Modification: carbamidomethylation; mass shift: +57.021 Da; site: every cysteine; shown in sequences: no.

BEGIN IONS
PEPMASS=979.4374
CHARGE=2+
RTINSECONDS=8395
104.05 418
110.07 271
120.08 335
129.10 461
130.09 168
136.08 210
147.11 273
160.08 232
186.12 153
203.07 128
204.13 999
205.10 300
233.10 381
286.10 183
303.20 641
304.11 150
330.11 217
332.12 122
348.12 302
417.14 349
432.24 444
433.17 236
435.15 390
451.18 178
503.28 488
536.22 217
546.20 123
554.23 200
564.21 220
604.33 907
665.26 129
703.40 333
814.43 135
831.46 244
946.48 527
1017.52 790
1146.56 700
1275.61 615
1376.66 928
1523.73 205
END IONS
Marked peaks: 147.11 -> y_1; 204.13 -> y_2; 303.20 -> y_3; 432.24 -> y_4; 503.28 -> y_5; 604.33 -> y_6; 703.40 -> y_7; 831.46 -> y_8; 946.48 -> y_9; 1017.52 -> y_10; 1146.56 -> y_11; 1275.61 -> y_12; 1376.66 -> y_13; 1523.73 -> y_14; 233.10 -> b_2; 348.12 -> b_3; 435.15 -> b_4; 129.10 -> y_1-H2O; 130.09 -> y_1-NH3; 186.12 -> y_2-H2O; 814.43 -> y_8-NH3; 330.11 -> b_3-H2O; 417.14 -> b_4-H2O; 564.21 -> b_5-H2O; 665.26 -> b_6-H2O; 205.10 -> a_2; 203.07 -> DS internal; 286.10 -> TDS-H2O internal; 304.11 -> TDS internal; 451.18 -> TDSF internal; 104.05 -> M immonium; 120.08 -> F immonium
Candidates, best first:
1. MTDSFTEQ(+0.98)ADQVTAEVGK, almost certain
Modifications: deamidation on Q8 | Calculated monoisotopic mass: 1956.8623 Da | Error: -1.0 ppm | Intensity explained: 89% | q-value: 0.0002 | Species: Homo sapiens | Precursor neutral mass: 1956.860 Da | Residues whose order the peaks leave open: M1-T2

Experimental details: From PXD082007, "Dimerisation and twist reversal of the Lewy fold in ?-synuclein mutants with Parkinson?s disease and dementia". Taxon: Homo sapiens. Conditions of this sample: material: brain; extract: sarkosyl-insoluble fraction; clinical group: Parkinson's disease; method: label-free LC-MS/MS, Q Exactive Plus. The enzyme used for digestion was trypsin. Fragmentation mode: HCD.